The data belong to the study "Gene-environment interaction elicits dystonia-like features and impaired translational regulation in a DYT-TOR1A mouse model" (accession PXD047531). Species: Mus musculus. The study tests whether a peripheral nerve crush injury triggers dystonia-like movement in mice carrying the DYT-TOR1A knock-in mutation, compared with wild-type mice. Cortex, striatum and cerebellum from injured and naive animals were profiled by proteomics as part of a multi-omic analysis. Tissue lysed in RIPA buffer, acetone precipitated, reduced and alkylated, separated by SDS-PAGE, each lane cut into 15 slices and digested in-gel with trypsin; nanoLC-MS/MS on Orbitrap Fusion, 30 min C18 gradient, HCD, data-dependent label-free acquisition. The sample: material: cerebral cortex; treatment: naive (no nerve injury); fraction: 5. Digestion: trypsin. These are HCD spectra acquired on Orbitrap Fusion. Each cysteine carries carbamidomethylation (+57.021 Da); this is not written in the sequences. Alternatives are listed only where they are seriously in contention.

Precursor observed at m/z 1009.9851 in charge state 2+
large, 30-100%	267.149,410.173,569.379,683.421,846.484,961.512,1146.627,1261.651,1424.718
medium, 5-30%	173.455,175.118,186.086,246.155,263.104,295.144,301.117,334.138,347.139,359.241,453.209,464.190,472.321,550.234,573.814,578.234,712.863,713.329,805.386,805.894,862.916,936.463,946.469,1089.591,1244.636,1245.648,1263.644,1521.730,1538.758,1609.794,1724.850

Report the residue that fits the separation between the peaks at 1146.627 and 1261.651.
The difference is 115.024, which corresponds to aspartate (D), residue mass 115.027.

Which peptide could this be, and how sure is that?
FFDANYDGKDYNPLLAR, high, 99%

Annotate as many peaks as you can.
y1 at 175.118, int AN at 186.086, y2 at 246.155, int FD at 263.104, a2 at 267.149, b2 at 295.144, int DAN at 301.117, int FDA at 334.138, y3 at 359.241, b3 at 410.173, y4 at 472.321, y5 at 569.379, y10^2 at 573.814, b5-NH3 at 578.234, y6 at 683.421, y12^2 at 712.863, y7 at 846.484, y15^2 at 862.916, y16^2 at 936.463, y8 at 961.512, y9 at 1089.591, y10 at 1146.627, y11-NH3 at 1244.636, y11-NH3+i at 1245.648, y11 at 1261.651, y12 at 1424.718, y13-NH3 at 1521.730, y13 at 1538.758, y14 at 1609.794, y15 at 1724.850

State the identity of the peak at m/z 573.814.
The peak at m/z 573.814 belongs to y10^2, i.e. the last 10 residues (GKDYNPLLAR), charge 2+.